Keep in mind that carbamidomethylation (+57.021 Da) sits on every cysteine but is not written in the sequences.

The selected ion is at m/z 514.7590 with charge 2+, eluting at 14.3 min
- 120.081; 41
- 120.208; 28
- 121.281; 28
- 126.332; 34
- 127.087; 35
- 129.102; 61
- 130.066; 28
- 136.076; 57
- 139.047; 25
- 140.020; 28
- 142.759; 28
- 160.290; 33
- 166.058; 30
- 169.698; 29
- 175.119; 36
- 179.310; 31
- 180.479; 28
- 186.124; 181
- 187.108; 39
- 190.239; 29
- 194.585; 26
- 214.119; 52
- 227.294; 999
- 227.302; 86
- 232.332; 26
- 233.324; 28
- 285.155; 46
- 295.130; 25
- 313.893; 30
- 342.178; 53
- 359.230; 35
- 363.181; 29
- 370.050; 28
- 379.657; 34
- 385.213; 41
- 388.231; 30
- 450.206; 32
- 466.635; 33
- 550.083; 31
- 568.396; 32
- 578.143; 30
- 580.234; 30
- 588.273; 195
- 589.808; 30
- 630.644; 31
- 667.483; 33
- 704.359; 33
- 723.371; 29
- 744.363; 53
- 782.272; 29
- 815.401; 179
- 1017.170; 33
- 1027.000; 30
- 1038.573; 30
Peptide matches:
  NVAGVPGDSGR (prob. 0.99)
Mods: none | Calculated mass: 1027.5047 Da | Mass error: -1.2 ppm | Matched intensity: 24% | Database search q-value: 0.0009 | Observed mass: 1027.503 Da | Order taken from the database: N1-V2, P6-G10
What each peak is:
y1 +R 175.12
y6 588.27
y8 +GV 744.36
y9 +A 815.40
b2 +NV 214.12
b3 +A 285.16
b4 +G 342.18
a2 186.12

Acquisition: Sample origin: Homo sapiens. The protease used was trypsin. How were the spectra acquired? On Orbitrap Exploris 480, using HCD.